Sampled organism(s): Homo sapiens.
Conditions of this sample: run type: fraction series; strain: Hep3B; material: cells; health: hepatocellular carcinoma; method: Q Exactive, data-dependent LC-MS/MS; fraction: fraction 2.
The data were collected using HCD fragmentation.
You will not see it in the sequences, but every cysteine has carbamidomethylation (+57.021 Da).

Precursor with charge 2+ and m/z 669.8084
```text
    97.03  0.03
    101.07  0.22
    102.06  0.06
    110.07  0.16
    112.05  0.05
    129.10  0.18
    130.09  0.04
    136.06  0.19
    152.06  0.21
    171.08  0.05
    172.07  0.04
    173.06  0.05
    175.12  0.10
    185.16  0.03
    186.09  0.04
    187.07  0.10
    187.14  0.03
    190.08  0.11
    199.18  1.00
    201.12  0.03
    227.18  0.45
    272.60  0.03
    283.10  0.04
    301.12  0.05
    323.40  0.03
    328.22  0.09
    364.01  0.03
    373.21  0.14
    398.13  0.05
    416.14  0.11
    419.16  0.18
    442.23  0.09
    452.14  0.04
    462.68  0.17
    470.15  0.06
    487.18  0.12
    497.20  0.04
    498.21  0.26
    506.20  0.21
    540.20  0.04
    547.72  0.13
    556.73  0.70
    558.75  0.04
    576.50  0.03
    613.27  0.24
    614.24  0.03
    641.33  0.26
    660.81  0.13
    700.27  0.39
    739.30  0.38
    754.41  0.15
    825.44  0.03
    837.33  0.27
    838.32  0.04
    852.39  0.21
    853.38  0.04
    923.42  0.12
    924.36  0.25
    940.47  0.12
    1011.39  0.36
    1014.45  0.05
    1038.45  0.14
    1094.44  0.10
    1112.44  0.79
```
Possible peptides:
1. LITSSHSDYCR | very strong
Mods: only the fixed ones | Elemental formula: C55H87N17O20S | Calculated monoisotopic mass: 1337.6034 Da | Precursor error: -0.9 ppm | Bond coverage: 8 of 10 | Neutral mass: 1337.602 Da
Annotated peaks:
- y1, 175.12
- y3, 498.21
- y5, 700.27
- y6, 837.33
- y6^2, 419.16
- y7, 924.36
- y7^2, 462.68
- y8, 1011.39
- y8^2, 506.20
- y9, 1112.44
- y9^2, 556.73
- y10^2, 613.27
- b2, 227.18
- b3, 328.22
- y8-H2O^2, 497.20
- y9-H2O, 1094.44
- y9-H2O^2, 547.72
- a2, 199.18
- precursor-H2O^2, 660.81
- immonium H, 110.07